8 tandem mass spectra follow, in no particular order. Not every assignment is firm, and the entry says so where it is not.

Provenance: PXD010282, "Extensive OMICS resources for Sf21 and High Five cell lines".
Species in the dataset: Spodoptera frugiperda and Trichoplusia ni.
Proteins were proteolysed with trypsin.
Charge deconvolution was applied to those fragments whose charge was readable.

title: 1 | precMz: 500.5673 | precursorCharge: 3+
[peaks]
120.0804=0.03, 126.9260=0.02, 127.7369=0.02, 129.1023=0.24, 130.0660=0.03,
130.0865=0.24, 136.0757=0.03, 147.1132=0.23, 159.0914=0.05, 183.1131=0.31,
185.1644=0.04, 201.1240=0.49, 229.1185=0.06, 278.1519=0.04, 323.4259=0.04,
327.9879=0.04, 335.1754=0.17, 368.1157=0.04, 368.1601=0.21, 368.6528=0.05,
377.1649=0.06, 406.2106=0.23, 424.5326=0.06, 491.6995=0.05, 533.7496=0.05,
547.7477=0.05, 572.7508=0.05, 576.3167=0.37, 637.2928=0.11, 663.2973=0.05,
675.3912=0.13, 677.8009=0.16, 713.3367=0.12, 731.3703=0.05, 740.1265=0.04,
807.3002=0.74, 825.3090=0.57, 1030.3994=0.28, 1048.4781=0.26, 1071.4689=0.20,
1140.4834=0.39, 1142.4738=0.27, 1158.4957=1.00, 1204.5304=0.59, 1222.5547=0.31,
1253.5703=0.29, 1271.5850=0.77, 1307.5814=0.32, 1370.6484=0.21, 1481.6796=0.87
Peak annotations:
ion	m/z
y1 +K	147.1132
y2 +M	278.1519
y3 +G	335.1754
y4 +A	406.2106
y6 +GI	576.3167
y7 +V	675.3912
y10 +GWD[Cation:Ca]	1071.4689
y11 +S	1158.4957
y12 +I	1271.5850
y12+++	424.5326
y13 +V	1370.6484
b2 +EV	229.1185
b7	825.3090
b12	1222.5547
y1-H2O	129.1023
y1-NH3	130.0865
y11-H2O	1140.4834
y12-H2O	1253.5703
b7-H2O	807.3002
b12-H2O	1204.5304
a2	201.1240
W immonium	159.0914
Sequences that fit:
1. EVISGWDVGIAGMK with a calcium ion in place of two protons (+37.947 Da) (unlocalised): probable

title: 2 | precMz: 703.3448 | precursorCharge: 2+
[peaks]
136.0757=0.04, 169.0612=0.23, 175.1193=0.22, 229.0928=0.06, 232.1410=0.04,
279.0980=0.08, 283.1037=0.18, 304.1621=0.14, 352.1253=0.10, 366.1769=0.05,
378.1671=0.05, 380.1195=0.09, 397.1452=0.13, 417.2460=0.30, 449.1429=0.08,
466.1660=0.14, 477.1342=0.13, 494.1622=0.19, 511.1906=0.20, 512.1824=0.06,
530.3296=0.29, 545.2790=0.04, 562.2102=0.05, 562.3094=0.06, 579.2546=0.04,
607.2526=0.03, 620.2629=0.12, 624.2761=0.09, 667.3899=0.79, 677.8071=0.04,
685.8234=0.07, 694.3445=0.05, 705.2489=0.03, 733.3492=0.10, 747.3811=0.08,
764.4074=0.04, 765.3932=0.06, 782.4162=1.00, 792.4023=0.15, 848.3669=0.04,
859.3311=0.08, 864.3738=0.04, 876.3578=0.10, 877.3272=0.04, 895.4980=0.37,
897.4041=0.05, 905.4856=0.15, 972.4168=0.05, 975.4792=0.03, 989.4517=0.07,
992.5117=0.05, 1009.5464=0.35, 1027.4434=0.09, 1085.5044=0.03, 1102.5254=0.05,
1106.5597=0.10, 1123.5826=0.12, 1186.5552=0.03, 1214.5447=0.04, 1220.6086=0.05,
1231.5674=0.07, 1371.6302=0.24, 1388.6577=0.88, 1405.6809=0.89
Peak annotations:
ion	m/z
y1 +R	175.1193
y2 +E	304.1621
y3 +L	417.2460
y4 +L	530.3296
y5 +H	667.3899
y6 +D	782.4162
y7 +I	895.4980
y8 +N	1009.5464
y9 +N	1123.5826
b2 +AN[Ammonia-loss]	169.0612
b3 +N	283.1037
b4 +N	397.1452
b5 +N	511.1906
b6 +I	624.2761
b8 +DH	876.3578
b9 +L	989.4517
b10 +L	1102.5254
b11 +E	1231.5674
y6-H2O	764.4074
y6-NH3	765.3932
y8-NH3	992.5117
y9-NH3	1106.5597
y10-NH3	1220.6086
b4-NH3	380.1195
b5-NH3	494.1622
b6-NH3	607.2526
b8-NH3	859.3311
b9-NH3	972.4168
b10-NH3	1085.5044
b11-NH3	1214.5447
a8	848.3669
p-H2O++	694.3445
p	1405.6809
int. NN	229.0928
int. IDH	366.1769
Sequences that fit:
1. AN[Ammonia-loss]NNNIDHLLER: possible
2. ANN[Ammonia-loss]NNIDHLLER: unlikely

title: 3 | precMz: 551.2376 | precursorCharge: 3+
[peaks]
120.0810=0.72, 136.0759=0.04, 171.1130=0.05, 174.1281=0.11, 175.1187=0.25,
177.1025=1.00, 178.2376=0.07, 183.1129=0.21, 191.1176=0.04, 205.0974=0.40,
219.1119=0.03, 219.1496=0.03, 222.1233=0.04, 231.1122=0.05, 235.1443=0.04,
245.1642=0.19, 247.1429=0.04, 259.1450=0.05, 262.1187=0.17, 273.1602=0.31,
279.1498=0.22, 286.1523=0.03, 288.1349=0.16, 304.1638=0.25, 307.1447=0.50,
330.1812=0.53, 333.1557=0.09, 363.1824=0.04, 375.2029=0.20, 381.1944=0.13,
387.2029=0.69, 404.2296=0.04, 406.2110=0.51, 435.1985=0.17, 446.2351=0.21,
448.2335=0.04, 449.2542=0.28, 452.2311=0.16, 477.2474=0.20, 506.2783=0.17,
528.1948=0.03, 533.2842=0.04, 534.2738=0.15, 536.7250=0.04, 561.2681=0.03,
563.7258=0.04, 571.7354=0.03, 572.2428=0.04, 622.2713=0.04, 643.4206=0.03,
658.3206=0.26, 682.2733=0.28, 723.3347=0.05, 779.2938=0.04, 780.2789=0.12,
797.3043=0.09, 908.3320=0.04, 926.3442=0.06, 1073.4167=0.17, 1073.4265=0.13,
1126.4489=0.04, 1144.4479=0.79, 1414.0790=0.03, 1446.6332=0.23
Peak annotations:
ion	m/z
y1 +R	175.1187
y2 +E	304.1638
y3 +A	375.2029
y4 +A	446.2351
y6 +PD[Cation:Al]	682.2733
y7 +D	797.3043
y8 +E	926.3442
y9 +F	1073.4167
y10 +A	1144.4479
y11++ +V	622.2713
b2 +GF	205.0974
b3 +G	262.1187
y2-H2O	286.1523
y7-H2O	779.2938
y7-NH3	780.2789
y8-H2O	908.3320
y10-H2O	1126.4489
y10-H2O++	563.7258
a2	177.1025
int. VA	171.1130
int. AF-CO	191.1176
int. AF	219.1119
int. FV-CO	219.1496
int. FV	247.1429
F immonium	120.0810
Sequences that fit:
1. GFGFVAFEDPDAAER with an aluminium ion in place of three protons (+23.958 Da); the site is not settled: probable

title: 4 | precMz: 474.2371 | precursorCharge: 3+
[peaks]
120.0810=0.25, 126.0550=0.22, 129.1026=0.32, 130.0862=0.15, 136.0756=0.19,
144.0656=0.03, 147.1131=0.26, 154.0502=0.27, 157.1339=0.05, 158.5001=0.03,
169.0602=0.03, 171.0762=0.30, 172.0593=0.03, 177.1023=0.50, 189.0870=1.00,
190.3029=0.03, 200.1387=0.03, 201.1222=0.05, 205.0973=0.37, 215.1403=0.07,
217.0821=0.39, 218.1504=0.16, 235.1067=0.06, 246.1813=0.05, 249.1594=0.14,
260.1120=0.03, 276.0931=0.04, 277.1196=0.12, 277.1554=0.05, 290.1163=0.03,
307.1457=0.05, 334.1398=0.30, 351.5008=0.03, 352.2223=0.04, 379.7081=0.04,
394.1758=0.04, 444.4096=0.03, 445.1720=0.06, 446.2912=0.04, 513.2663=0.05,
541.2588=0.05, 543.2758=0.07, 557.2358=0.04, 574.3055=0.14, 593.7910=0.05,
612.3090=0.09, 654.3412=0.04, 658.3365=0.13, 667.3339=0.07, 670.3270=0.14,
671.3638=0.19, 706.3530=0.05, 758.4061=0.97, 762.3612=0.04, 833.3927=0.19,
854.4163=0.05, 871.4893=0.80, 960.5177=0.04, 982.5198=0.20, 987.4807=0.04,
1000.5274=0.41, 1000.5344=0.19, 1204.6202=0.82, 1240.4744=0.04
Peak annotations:
ion	m/z
y1 +K	147.1131
y2 +A	218.1504
y5 +D[Dehydrated]EV	543.2758
y6 +K	671.3638
y7 +S	758.4061
y7++	379.7081
y8 +I	871.4893
y9 +E	1000.5344
y10++ +F	574.3055
y11 +G	1204.6202
y12++ +E	667.3339
b2 +SE	217.0821
y1-H2O	129.1026
y1-NH3	130.0862
y2-H2O	200.1387
y2-NH3	201.1222
y6-NH3	654.3412
y9-H2O	982.5198
y12-H2O++	658.3365
a2	189.0870
int. GF-CO	177.1023
int. GF	205.0973
int. FE	277.1196
int. EGF	334.1398
F immonium	120.0810
Sequences that fit:
1. SEGFEISKD[Dehydrated]EVAK: possible
2. SEGFEISKDE[Dehydrated]VAK: unlikely

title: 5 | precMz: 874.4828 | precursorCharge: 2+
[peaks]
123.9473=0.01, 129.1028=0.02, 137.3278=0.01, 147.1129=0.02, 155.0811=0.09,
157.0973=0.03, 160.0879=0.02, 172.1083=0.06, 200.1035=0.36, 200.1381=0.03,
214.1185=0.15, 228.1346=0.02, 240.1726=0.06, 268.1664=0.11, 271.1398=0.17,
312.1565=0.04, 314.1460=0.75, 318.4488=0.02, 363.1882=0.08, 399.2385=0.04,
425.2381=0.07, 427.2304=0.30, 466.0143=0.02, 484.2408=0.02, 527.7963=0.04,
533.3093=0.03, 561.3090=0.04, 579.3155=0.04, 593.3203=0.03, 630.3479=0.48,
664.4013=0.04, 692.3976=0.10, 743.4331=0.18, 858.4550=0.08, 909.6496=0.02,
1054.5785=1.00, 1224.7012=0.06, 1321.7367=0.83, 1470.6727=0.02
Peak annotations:
ion	m/z
y1 +K	147.1129
y3 +SE	363.1882
y6 +PAV	630.3479
y7 +L	743.4331
y8 +D	858.4550
y10 +PV	1054.5785
y10++	527.7963
y13 +PGI	1321.7367
b2 +[Carbamyl]-GV	200.1035
b3 +N	314.1460
b4 +L	427.2304
y1-H2O	129.1028
a2	172.1083
a4	399.2385
int. PG	155.0811
int. NL-CO	200.1381
int. VN	214.1185
int. NL	228.1346
int. LPG	268.1664
int. PVD	312.1565
int. IPVD	425.2381
int. PAVSE	484.2408
int. PGIPVD	579.3155
Sequences that fit:
1. [Carbamyl]-GVNLPGIPVDLPAVSEK: possible
2. [Carbamyl]-GVNLPGLPVDLPAVSEK: unlikely

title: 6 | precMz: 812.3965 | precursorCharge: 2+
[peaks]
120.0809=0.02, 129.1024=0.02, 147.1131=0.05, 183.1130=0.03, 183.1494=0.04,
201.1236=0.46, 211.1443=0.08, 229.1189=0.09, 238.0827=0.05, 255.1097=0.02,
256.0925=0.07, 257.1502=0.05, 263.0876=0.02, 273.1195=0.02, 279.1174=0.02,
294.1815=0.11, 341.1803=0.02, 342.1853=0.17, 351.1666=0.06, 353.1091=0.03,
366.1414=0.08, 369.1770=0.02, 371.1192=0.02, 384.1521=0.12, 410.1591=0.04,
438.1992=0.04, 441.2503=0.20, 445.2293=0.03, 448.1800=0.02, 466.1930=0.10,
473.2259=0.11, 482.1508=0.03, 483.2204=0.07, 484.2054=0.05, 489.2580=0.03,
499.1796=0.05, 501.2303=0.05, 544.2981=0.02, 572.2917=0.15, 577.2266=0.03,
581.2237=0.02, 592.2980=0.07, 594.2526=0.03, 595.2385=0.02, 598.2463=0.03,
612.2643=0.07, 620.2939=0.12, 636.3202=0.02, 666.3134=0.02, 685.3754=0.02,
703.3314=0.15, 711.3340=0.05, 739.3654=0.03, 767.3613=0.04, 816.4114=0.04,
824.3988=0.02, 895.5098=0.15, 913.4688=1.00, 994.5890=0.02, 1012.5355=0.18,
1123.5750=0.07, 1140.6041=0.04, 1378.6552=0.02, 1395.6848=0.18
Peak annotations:
ion	m/z
y1 +K	147.1131
y2 +F	294.1815
y3 +F	441.2503
y4 +M	572.2917
y5 +M	703.3314
y6 +I	816.4114
y7 +P	913.4688
y8 +V	1012.5355
y9 +Q	1140.6041
y12 +DGT[Dehydrated]	1395.6848
b2 +DI	229.1189
b5 +DGT[Dehydrated]	484.2054
b6 +Q	612.2643
b7 +V	711.3340
y1-H2O	129.1024
y9-NH3	1123.5750
y12-NH3	1378.6552
b5-H2O	466.1930
b6-H2O	594.2526
b6-NH3	595.2385
a2	201.1236
int. PI-CO	183.1494
int. PI	211.1443
int. DGT[Dehydrated]-H2O	238.0827
int. DGT[Dehydrated]	256.0925
int. MM	263.0876
int. MF	279.1174
int. PIM	342.1853
int. IDGT[Dehydrated]	369.1770
int. DGT[Dehydrated]Q	384.1521
int. MMF	410.1591
int. PIMM	473.2259
int. PIMMF	620.2939
int. PIMMFF	767.3613
F immonium	120.0809
Sequences that fit:
1. DIDGT[Dehydrated]QVPIMMFFK: possible
2. DID[Dehydrated]GTQVPIMMFFK: possible

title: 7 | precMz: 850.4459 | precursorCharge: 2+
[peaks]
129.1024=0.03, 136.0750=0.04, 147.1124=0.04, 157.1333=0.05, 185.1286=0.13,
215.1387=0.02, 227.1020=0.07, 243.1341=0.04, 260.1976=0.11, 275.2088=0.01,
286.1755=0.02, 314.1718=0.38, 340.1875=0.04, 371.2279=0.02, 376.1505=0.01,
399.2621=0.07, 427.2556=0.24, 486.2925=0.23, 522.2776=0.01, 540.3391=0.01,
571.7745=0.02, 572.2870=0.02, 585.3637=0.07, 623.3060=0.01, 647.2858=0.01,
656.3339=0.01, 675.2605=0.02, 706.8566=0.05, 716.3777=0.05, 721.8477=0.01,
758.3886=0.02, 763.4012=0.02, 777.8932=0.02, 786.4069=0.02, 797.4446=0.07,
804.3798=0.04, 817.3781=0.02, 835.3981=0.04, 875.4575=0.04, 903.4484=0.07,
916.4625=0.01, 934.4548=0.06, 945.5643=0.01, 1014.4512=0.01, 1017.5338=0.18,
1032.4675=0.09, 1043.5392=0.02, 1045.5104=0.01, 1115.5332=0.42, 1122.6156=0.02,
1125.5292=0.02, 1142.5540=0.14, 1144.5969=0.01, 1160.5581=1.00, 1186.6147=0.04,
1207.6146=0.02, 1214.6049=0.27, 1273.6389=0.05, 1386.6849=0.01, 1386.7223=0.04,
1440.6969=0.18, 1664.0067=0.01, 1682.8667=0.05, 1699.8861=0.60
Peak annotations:
ion	m/z
y1 +K	147.1124
y2 +L	260.1976
y4 +PE	486.2925
y5 +V	585.3637
y7 +PD	797.4446
y10 +PE[Cation:Ca]V	1160.5581
y11 +I	1273.6389
y12 +L	1386.7223
y13++ +E	758.3886
b2 +LA	185.1286
b3 +E	314.1718
b4 +L	427.2556
b5 +I	540.3391
b7 +PE[Cation:Ca]	804.3798
b8 +V	903.4484
b10 +PD	1115.5332
b11 +V	1214.6049
b13 +PE	1440.6969
y1-H2O	129.1024
y3-H2O	371.2279
y10-H2O	1142.5540
y10-H2O++	571.7745
a2	157.1333
a3	286.1755
a4	399.2621
a8	875.4575
p	1699.8861
int. EL-CO	215.1387
int. PE	227.1020
int. EL	243.1341
int. PEL	340.1875
Sequences that fit:
1. LAELIPEVPDVPELK with a calcium ion in place of two protons (+37.947 Da) (unlocalised): probable

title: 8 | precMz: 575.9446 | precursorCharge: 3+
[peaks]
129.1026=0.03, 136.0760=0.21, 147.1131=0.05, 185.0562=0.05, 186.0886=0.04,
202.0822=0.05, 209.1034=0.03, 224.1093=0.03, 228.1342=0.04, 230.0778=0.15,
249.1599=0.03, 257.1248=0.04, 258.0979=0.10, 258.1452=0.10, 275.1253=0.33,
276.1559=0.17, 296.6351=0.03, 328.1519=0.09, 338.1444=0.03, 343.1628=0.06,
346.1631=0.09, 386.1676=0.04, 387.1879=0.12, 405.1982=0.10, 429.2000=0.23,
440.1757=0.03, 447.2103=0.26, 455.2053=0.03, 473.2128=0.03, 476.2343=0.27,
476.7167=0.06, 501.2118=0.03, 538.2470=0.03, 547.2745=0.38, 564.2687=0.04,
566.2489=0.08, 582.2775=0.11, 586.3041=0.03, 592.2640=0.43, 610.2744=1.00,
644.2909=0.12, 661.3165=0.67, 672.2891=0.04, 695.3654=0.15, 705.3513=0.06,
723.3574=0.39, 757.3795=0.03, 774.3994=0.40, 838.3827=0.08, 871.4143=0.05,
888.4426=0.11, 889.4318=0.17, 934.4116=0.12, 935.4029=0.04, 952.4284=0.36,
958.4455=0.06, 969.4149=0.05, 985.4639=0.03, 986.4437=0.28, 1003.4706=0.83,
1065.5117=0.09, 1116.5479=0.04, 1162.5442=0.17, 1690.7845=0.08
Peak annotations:
ion	m/z
y1 +K	147.1131
y2 +E	276.1559
y3 +E	405.1982
y4 +A	476.2343
y5 +A	547.2745
y6 +N	661.3165
y7 +L	774.3994
y8 +N	888.4426
y9 +N[Deamidated]	1003.4706
y10 +I	1116.5479
b2 +HH	275.1253
b3 +A	346.1631
b4 +T	447.2103
b4++	224.1093
b5 +Y	610.2744
b6 +I	723.3574
b7 +N[Deamidated]	838.3827
b8 +N	952.4284
b8++	476.7167
b9 +L	1065.5117
y1-H2O	129.1026
y2-H2O	258.1452
y3-H2O	387.1879
y6-NH3	644.2909
y7-NH3	757.3795
y8-NH3	871.4143
y9-H2O	985.4639
y9-NH3	986.4437
b3-H2O	328.1519
b4-H2O	429.2000
b5-H2O	592.2640
b5-H2O++	296.6351
b6-H2O	705.3513
b8-H2O	934.4116
b8-NH3	935.4029
a5	582.2775
a6	695.3654
int. NA	186.0886
int. N[Deamidated]N-CO	202.0822
int. HA	209.1034
int. NL	228.1342
int. N[Deamidated]N	230.0778
int. NAA	257.1248
int. IN[Deamidated]N	343.1628
int. NAAE	386.1676
int. HATY	473.2128
Y immonium	136.0760
Sequences that fit:
1. HHATYIN[Deamidated]NLNAAEEK: likely
2. HHATYINN[Deamidated]LNAAEEK: unlikely